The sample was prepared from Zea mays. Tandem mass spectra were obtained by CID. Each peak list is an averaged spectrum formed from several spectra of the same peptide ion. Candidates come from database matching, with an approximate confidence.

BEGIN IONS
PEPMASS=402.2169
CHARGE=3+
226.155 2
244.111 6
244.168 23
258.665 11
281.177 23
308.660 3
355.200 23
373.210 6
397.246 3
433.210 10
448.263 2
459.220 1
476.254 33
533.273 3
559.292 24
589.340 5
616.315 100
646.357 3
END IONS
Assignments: 244.168 -> y2+; 373.210 -> y3+; 559.292 -> y4+; 616.315 -> y5+; 308.660 -> y5++; 476.254 -> b4+; 589.340 -> b5+; 646.357 -> b6+; 226.155 -> y2-H2O+; 355.200 -> y3-H2O+; 448.263 -> a4+; 244.111 -> int GW
Sequence: AKEFLGWEPK 99%
Modifications: none | Intensity explained: 82% | Cleavages seen: 5 of 9